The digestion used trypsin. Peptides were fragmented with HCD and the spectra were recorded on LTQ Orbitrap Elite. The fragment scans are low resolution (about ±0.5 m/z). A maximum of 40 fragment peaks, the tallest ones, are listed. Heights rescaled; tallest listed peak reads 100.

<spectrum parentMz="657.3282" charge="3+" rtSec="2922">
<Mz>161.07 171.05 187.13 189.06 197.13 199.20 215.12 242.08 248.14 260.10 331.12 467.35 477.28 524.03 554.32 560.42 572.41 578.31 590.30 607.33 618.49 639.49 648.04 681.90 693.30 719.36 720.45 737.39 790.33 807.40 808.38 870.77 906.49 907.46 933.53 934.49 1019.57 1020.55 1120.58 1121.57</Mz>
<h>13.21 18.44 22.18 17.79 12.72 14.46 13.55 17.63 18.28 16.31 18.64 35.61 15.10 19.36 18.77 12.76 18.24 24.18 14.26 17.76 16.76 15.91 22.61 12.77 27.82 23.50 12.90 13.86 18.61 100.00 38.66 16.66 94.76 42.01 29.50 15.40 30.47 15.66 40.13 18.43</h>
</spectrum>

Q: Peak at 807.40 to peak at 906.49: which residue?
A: They sit 99.09 apart, and that matches valine (V) (residue mass 99.07).

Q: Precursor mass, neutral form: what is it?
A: The neutral mass is 1968.963 Da, from (m/z − 1.00728) × 3.

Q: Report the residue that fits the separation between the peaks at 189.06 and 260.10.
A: The spacing comes out at 71.04. That corresponds to alanine (A), residue mass 71.04.

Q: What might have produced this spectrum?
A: TSAASTAFLTLVNDTNDTK, 99%

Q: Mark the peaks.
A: a(2) (161.07), b(2)-H2O (171.05), b(2) (189.06), b(3)-H2O (242.08), y(2) (248.14), b(3) (260.10), b(4) (331.12), b(10)-H2O^2+ (467.35), y(4) (477.28), b(11)-H2O^2+ (524.03), y(5) (578.31), b(7) (590.30), b(13)^2+ (639.49), y(12)-H2O^2+ (681.90), y(6) (693.30), b(8)-H2O (719.36), b(8)-H2O isotope (720.45), b(8) (737.39), y(7)-NH3 (790.33), y(7) (807.40), y(7) isotope (808.38), y(8) (906.49), y(8) isotope (907.46), b(10)-H2O (933.53), b(10)-H2O isotope (934.49), y(9) (1019.57), y(9) isotope (1020.55), y(10) (1120.58), y(10) isotope (1121.57)

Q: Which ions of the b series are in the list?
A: b2, b3, b4, b7, b8 and b13.

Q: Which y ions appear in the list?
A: y2, y4, y5, y6, y7, y8, y9 and y10.

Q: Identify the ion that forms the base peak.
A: The ion y(7) gives the peak at m/z 807.40; it corresponds to the last 7 residues (NDTNDTK), charge 1+.

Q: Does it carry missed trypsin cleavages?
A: Missed cleavages: none.